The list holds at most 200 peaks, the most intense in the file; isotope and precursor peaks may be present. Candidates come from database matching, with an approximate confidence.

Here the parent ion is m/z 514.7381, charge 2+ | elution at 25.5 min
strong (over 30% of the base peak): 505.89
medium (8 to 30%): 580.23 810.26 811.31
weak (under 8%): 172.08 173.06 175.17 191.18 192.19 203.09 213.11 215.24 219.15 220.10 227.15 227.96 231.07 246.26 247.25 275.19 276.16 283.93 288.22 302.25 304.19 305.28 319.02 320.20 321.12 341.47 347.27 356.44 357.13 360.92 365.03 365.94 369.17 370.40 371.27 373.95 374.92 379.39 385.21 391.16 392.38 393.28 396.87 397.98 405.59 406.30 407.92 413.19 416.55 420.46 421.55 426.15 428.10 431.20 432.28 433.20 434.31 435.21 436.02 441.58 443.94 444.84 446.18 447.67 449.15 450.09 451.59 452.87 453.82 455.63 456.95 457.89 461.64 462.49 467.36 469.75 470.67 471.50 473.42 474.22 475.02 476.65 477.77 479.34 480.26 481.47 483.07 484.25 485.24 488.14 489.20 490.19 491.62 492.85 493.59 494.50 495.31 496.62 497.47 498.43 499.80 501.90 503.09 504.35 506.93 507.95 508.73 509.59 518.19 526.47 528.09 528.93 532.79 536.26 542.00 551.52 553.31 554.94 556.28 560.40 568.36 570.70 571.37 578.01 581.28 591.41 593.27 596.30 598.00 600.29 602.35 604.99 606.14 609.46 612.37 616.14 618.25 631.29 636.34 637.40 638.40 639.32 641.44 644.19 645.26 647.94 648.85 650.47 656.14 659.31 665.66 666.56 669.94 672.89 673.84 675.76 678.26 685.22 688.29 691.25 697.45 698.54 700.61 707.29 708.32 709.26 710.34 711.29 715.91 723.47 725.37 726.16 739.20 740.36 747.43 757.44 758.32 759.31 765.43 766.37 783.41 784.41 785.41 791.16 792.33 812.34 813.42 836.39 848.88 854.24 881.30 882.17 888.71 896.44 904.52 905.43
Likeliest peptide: FATEFEER
Probability correct: 0.99
Alternative assignments: none found
Modified residues: none | Backbone bonds with an ion: 5 of 7 | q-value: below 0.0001 | Observed mass: 1027.462 Da
Fragment annotation: 191.18 -> a2, 219.15 -> b2, 304.19 -> y2, 320.20 -> b3, 433.20 -> y3, 434.31 -> y3 M+1, 449.15 -> b4, 450.09 -> b4 M+1, 505.89 -> p-H2O++, 580.23 -> y4, 581.28 -> y4 M+1, 709.26 -> y5, 710.34 -> y5 M+1, 810.26 -> y6, 811.31 -> y6 M+1

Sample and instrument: The sample was obtained from Eubacterium limosum. Recorded for this sample: strain: ATCC 8486; genome: CP019962.1; material: cells; treatment: gamma-butyrobetaine as growth substrate; dose: 50 mM; medium: defined anaerobic low salt medium. The protease used was trypsin. The peptides were measured on Orbitrap Fusion. Expect fragment mass errors of up to 0.5 m/z.